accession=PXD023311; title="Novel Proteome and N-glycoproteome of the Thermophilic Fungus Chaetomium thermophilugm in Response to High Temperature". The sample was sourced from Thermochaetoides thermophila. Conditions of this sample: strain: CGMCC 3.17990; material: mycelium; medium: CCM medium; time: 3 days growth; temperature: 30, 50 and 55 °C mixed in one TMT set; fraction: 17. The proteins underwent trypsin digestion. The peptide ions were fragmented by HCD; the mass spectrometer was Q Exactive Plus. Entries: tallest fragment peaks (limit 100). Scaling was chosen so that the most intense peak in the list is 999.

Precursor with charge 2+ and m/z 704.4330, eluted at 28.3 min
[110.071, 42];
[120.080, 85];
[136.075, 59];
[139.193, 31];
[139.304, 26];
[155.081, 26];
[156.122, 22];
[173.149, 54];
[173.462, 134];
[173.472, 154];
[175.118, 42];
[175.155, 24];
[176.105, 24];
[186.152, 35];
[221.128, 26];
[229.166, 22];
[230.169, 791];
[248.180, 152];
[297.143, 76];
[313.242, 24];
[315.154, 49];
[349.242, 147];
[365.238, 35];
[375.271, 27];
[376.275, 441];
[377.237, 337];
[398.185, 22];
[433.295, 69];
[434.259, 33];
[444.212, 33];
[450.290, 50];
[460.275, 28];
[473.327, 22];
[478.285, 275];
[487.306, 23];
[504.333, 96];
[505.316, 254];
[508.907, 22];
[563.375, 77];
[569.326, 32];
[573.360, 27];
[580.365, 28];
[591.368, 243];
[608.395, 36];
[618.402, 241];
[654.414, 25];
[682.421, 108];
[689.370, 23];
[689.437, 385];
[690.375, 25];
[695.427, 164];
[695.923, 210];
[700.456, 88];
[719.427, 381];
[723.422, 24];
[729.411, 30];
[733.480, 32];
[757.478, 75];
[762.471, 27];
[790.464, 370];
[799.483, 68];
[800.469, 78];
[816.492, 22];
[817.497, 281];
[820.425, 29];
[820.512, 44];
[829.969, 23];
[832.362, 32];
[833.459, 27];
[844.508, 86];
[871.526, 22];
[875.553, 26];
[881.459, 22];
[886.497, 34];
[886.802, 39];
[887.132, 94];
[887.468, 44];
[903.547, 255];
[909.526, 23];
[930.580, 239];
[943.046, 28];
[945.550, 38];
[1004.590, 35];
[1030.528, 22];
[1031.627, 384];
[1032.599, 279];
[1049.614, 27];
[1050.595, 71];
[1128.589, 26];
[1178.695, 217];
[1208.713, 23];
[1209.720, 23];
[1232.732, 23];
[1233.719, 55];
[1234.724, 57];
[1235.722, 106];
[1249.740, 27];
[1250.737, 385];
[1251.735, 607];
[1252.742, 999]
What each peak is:
376.275,y1 +K(+229.16)
505.316,y2 +E
618.402,y3 +L
689.437,y4 +A
817.497,y5 +Q
930.580,y6 +L
1031.627,y7 +T
377.237,b1 +(+229.16)-F
478.285,b2 +T
591.368,b3 +L
719.427,b4 +Q
790.464,b5 +A
903.547,b6 +L
1032.599,b7 +E
487.306,y2-H2O
799.483,y5-H2O
800.469,y5-NH3
460.275,b2-H2O
573.360,b3-H2O
349.242,a1
450.290,a2
563.375,a3
762.471,a5
875.553,a6
1004.590,a7
695.427,p-H2O++
695.923,p-NH3++
120.080,Imm-F
230.169,whole tag
Rank 1: (+229.16)-FTLQALEK(+229.16)
Confidence: 99%
PTMs: a TMT 6/10/11-plex tag on the N-terminus and a TMT 6/10/11-plex tag on K8
Intensity explained: 54%
Bond coverage: 7 of 7
From protein: Putative cell wall protein (CTHT_0063570, G0SEF6)
Species: Chaetomium thermophilum